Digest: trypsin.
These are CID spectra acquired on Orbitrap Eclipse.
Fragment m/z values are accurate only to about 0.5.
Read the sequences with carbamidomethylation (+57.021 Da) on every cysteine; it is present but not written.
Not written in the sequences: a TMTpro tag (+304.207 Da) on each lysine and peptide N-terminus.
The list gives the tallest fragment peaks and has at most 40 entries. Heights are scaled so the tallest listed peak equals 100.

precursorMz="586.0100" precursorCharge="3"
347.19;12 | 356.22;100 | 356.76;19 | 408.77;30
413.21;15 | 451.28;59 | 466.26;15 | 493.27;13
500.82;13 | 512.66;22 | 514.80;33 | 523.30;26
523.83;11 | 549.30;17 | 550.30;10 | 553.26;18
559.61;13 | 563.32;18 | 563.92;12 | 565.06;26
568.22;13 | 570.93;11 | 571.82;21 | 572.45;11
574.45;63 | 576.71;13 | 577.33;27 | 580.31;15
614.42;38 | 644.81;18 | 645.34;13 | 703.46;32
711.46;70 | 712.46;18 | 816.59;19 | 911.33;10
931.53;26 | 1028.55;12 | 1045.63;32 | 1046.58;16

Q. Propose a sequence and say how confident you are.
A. TSPLLDNPYK, probability 99%

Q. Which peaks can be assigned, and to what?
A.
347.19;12 none | 356.22;100 y3²⁺ | 356.76;19 none | 408.77;30 b5²⁺
413.21;15 none | 451.28;59 y1 | 466.26;15 b6²⁺ | 493.27;13 b2
500.82;13 none | 512.66;22 none | 514.80;33 none | 523.30;26 b7²⁺
523.83;11 none | 549.30;17 none | 550.30;10 none | 553.26;18 none
559.61;13 none | 563.32;18 none | 563.92;12 none | 565.06;26 none
568.22;13 none | 570.93;11 none | 571.82;21 b8²⁺ | 572.45;11 none
574.45;63 none | 576.71;13 none | 577.33;27 none | 580.31;15 p-H2O³⁺
614.42;38 y2 | 644.81;18 none | 645.34;13 none | 703.46;32 b4
711.46;70 y3 | 712.46;18 y3 isotope | 816.59;19 b5 | 911.33;10 none
931.53;26 b6 | 1028.55;12 none | 1045.63;32 b7 | 1046.58;16 b7 isotope